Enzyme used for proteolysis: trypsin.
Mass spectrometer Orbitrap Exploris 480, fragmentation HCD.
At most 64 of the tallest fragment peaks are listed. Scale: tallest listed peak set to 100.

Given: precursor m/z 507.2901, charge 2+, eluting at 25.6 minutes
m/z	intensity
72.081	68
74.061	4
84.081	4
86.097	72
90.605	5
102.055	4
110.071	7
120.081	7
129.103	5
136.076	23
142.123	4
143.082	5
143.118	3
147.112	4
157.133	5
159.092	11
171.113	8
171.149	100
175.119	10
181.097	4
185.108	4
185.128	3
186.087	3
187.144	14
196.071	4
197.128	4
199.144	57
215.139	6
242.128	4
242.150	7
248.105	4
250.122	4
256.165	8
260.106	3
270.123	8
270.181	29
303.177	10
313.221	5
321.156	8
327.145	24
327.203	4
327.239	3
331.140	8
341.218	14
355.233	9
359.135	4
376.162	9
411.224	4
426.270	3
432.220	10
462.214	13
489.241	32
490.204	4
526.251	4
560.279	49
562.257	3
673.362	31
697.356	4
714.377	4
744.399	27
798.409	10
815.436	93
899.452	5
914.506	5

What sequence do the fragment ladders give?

Precursor: m/z 507.2901; charge: 2+; neutral mass: 1012.566 Da.

The y series goes from the C-terminus, and its starting value is water plus a proton (19.018):
y1 175.119: +156.101 = R
y? 303.177: +128.058 = a gap, perhaps Q, or A + G
y? 432.220: +129.043 = E
y? 489.241: +57.021 = G
y? 560.279: +71.038 = A
y? 673.362: +113.083 = L/I
y? 744.399: +71.037 = A
y? 815.436: +71.037 = A
y? 914.506: +99.070 = V
From the last y ion to the whole peptide (MH+): 99.07 = V

b series, read from the N-terminus, beginning at a proton (1.007):
b2 199.144: +198.137 = possibly V + V
b3 270.181: +71.037 = A
b4 341.218: +71.037 = A

These steps get as far as VVAALAGE(128.058 Da)R, leaving the gaps open. Mass does not tell L from I, so L stands for either.

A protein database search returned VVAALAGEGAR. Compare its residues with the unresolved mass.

The gap of 128.058 is GA, calculated 128.059.
Whole peptide: calculated 1012.567 Da, measured 1012.566.

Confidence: confident
Marked peaks: a2 171.149, y9 815.436, imm. L/I 86.097, imm. V 72.081, b2 199.144, y6 560.279, y5 489.241, y7 673.362, b3 270.181, y8 744.399, b4 341.218, y3 303.177, y9-NH3 798.409, y1 175.119, y4 432.220, int(VAAL) 355.233, int(AAL) 256.165, int(VA) 171.113, int(VAA) 242.150, y10 914.506, int(AA) 143.082, int(AL-CO) 157.133, a4 313.221, int(AALA) 327.203, imm. E 102.055, int(AL) 185.128, int(VA-CO) 143.118